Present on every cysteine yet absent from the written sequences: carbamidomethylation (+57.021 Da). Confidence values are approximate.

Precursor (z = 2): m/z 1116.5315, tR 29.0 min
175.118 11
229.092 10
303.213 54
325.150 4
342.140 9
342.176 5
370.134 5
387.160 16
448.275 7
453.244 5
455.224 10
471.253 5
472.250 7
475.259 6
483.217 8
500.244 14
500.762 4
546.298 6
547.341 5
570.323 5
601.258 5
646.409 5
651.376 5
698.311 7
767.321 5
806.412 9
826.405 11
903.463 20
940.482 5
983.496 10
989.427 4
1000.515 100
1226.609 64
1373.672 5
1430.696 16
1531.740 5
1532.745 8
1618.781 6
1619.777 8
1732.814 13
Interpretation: SANNINSTGFPEPPPYAGDKR [99%]
Modified residues: none
Formula: C97H146N28O33
Cleavages seen: 14 of 20
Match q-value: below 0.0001
Species: Flavobacterium johnsoniae
What each peak is:
175.118 11 y1+
229.092 10 int. NN
303.213 54 y2+
325.150 4 ?
342.140 9 ?
342.176 5 int. NNI
370.134 5 b4-NH3+
387.160 16 b4+
448.275 7 ?
453.244 5 ?
455.224 10 int. PPPY
471.253 5 ?
472.250 7 a5+
475.259 6 y4+
483.217 8 b5-NH3+
500.244 14 b5+
500.762 4 ?
546.298 6 y5+
547.341 5 ?
570.323 5 ?
601.258 5 int. PPYAGD
646.409 5 ?
651.376 5 ?
698.311 7 ?
767.321 5 ?
806.412 9 y7+
826.405 11 ?
903.463 20 y8+
940.482 5 ?
983.496 10 y9-NH3+
989.427 4 b10-NH3+
1000.515 100 y9+
1226.609 64 y11+
1373.672 5 y12+
1430.696 16 y13+
1531.740 5 y14+
1532.745 8 y14+ iso1
1618.781 6 y15+
1619.777 8 y15+ iso1
1732.814 13 y16+

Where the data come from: The sample is from Flavobacterium johnsoniae UW101. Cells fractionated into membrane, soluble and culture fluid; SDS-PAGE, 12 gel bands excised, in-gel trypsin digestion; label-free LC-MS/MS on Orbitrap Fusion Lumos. Conditions of this sample: strain: UW101; material: soluble fraction; extract: SDS-PAGE gel bands, trypsin digest. Digest: trypsin. Acquisition instrument: Orbitrap Fusion Lumos.